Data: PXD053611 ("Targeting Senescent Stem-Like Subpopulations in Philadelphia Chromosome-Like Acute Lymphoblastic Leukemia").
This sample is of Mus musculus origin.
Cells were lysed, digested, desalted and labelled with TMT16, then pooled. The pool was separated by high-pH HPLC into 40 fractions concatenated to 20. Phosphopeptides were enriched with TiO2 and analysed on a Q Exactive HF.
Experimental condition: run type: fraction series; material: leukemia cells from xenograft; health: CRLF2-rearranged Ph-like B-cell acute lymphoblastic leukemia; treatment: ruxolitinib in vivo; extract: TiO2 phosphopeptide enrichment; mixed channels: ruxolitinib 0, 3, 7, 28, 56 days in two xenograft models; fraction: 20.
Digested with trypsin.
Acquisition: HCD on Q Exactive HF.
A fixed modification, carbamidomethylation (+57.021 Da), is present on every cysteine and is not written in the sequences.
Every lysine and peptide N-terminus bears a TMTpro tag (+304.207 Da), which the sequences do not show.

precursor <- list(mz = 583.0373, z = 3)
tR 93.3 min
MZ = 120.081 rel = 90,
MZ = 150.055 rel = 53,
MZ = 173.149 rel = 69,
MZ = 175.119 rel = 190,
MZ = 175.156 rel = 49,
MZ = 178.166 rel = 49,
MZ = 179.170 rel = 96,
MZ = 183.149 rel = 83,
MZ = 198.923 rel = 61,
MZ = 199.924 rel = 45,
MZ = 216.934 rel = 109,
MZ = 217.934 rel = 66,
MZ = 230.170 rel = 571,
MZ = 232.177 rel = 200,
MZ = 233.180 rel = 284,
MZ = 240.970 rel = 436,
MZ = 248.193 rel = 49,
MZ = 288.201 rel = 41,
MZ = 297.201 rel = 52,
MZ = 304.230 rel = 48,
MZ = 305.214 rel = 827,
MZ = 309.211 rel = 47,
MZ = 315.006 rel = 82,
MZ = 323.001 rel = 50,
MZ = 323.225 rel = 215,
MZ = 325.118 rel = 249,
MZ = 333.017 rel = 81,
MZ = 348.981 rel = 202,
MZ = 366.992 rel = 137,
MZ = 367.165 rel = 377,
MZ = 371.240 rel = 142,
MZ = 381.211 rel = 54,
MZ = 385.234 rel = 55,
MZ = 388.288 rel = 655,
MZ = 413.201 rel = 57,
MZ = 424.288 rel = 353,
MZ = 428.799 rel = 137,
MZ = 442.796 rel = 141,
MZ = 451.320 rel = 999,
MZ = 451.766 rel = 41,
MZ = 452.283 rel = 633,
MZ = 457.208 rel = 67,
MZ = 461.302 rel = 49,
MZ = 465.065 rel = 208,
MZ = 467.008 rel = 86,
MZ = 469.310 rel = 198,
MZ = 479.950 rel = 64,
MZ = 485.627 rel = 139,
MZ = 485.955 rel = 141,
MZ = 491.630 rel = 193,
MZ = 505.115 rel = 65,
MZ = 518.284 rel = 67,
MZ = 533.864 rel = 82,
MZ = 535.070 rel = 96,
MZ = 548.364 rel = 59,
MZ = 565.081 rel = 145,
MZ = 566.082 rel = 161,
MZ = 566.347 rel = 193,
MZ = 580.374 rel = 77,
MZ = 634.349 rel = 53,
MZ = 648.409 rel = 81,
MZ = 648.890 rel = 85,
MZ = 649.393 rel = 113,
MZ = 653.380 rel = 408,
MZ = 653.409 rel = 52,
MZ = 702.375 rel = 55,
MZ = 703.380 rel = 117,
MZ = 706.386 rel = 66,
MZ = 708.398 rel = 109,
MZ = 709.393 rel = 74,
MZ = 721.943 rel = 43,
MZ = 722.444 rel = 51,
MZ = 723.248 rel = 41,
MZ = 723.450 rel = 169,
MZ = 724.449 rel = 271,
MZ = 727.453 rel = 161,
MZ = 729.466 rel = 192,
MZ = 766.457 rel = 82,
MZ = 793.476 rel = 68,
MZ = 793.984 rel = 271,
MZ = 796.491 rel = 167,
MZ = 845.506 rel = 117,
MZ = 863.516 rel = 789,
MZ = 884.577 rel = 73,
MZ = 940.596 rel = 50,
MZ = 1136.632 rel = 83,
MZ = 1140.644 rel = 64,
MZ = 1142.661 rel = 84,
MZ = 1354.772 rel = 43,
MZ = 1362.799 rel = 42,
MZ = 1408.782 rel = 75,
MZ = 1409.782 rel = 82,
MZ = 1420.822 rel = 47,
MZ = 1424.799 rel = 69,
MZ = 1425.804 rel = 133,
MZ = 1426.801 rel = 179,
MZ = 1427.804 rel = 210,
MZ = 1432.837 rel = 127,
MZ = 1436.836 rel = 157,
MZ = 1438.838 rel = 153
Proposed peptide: FKPLSDK
Match probability: 0.99
Modifications: only the fixed ones
Formula: C63[13C]21H138N12[15N]6O20
Mass error: +2.2 ppm
Intensity explained: 32%
Bonds covered: 6 of 6
From protein: Replication factor C subunit 4 (Rfc4, Q99J62)
Observed mass: 1746.090 Da
Fragment assignments: Imm-F at 120.08, tag ion at 305.21, internal PLSD at 413.20, a1+ at 424.29, b2++ at 442.80, y1+ at 451.32, b1+ at 452.28, y2+ at 566.35, y6++ at 648.41, b6++ at 648.89, b6++ isotope at 649.39, y3+ at 653.38, y4+ at 766.46, y5-H2O+ at 845.51, y5+ at 863.52, b2+ at 884.58